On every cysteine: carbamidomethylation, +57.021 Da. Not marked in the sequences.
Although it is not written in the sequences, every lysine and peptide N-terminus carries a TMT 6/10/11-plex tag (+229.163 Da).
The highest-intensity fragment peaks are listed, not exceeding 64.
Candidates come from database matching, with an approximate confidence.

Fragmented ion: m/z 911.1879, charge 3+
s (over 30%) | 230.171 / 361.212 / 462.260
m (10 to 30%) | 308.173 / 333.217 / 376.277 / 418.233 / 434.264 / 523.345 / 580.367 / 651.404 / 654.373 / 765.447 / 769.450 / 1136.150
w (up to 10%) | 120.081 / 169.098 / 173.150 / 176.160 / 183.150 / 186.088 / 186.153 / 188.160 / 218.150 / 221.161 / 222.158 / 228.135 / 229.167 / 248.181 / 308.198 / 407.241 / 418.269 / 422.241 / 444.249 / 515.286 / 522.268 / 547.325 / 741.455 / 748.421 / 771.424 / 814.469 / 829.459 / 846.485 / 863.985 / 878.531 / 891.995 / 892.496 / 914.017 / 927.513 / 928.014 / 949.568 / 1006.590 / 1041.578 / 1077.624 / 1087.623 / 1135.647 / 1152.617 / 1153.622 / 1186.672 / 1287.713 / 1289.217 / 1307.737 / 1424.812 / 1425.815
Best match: MTPPLPARVDFSLAGALNAGFK
ID confidence: 99%
Share of listed intensity explained: 76%; Bond coverage: 15 of 21; Protein's organism: Mus musculus; Neutral mass: 2730.542 Da; Residues the ladder does not order: P3-L5, P6-R8, V9-D10, F11-S12
Annotation:
| m/z | ion |
|---|---|
| 120.081 | Imm-F |
| 169.098 | internal-PA |
| 186.088 | internal-NA |
| 228.135 | internal-LN |
| 230.171 | whole tag |
| 308.198 | internal-PPL |
| 333.217 | a1 |
| 361.212 | b1 |
| 376.277 | y1 |
| 434.264 | a2 |
| 444.249 | b2-H2O |
| 462.260 | b2 |
| 523.345 | y2 |
| 547.325 | b8++ |
| 580.367 | y3 |
| 651.404 | y4 |
| 654.373 | b10++ |
| 741.455 | a5 |
| 748.421 | y5-NH3 |
| 765.447 | y5 |
| 769.450 | b5 |
| 771.424 | b12++ |
| 878.531 | y6 |
| 891.995 | b15++ |
| 892.496 | b15++ iso1 |
| 927.513 | b16++ |
| 928.014 | b16++ iso1 |
| 949.568 | y7 |
| 1006.590 | y8 |
| 1077.624 | y9 |
| 1135.647 | y20++ |
| 1307.737 | b10 |
| 1424.812 | y12 |
| 1425.815 | y12 iso1 |

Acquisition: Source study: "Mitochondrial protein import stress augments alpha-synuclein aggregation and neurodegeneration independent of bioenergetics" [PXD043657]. The origin of the sample is Mus musculus. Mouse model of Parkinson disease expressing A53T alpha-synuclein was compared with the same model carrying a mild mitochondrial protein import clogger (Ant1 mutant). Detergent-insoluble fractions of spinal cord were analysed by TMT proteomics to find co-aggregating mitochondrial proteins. Conditions of this sample: material: spinal cord, Triton X-100 insoluble fraction; extract: 0.5% Triton X-100 insoluble fraction. Proteins were cut into peptides with trypsin. The mass spectrometer used for acquisition was Orbitrap Fusion Lumos.